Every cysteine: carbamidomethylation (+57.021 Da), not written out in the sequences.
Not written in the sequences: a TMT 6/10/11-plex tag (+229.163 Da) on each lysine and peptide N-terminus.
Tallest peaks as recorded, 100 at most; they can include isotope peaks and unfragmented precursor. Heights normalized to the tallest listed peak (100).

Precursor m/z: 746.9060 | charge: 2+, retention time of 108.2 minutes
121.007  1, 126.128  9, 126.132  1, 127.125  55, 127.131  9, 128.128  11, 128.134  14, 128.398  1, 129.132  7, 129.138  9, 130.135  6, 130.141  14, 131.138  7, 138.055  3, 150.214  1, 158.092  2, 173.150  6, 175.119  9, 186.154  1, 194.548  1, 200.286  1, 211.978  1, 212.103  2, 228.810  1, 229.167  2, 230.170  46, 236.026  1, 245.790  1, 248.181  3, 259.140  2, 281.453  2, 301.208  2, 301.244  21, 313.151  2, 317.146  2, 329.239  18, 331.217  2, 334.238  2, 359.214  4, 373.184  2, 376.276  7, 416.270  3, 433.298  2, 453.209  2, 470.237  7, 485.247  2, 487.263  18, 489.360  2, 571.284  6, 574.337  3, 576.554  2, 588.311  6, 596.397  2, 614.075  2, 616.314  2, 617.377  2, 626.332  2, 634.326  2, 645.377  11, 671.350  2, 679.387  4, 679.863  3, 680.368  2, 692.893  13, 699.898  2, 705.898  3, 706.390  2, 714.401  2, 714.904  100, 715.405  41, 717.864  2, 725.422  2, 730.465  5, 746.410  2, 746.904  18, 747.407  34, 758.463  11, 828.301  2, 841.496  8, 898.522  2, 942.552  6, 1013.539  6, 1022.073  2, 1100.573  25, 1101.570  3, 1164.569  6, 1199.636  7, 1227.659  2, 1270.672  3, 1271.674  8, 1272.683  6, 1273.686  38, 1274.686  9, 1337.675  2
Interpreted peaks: precursor-CH4SO++ = 714.904; tag reporter = 127.125; intact tag = 230.170; precursor-CH4SO++ M+1 = 715.405; y11-CH4SO = 1100.573; a1 = 301.244; y4 = 487.263; b1 = 329.239; precursor++ = 746.904; tag reporter = 130.141; tag reporter = 128.134; tag reporter = 128.128; b5 = 645.377; b6 = 758.463; tag reporter = 129.138; tag reporter = 126.128; tag reporter = 127.131; y1 = 175.119; b7-CH4SO = 841.496; tag reporter = 131.138; tag reporter = 129.132; b10-H2O = 1199.636; y4-NH3 = 470.237; y11 = 1164.569; b8-CH4SO = 942.552; y10-CH4SO = 1013.539; tag reporter = 130.135; y5 = 588.311; y5-NH3 = 571.284; a6 = 730.465; b4 = 574.337; b2 = 416.270; y11-CH4SO M+1 = 1101.570; y2-NH3 = 259.140; y6-CH4SO = 671.350; y3-NH3 = 373.184; TPN internal = 313.151; y1-NH3 = 158.092; STGA internal = 317.146; tag reporter = 126.132
Candidate sequences:
* VSTGALM(ox)TPNTR 99%
Matched intensity: 72%; Source protein: Matrix-remodeling-associated protein 5 (MXRA5, Q9NR99); Protein positions: 1890-1901; Precursor neutral mass: 1491.797 Da

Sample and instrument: Organism(s): Homo sapiens. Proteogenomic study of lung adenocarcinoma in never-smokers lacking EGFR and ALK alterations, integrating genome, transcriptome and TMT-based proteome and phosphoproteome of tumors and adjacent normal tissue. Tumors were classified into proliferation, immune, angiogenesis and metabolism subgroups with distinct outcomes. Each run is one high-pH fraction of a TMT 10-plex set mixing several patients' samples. Experimental condition: material: lung tissue; clinical group: never-smoker lung adenocarcinoma without EGFR or ALK alteration; extract: tryptic peptides, high-pH reversed-phase fraction, global proteome; fraction: 21. Digest: trypsin. Setup: Q Exactive, HCD.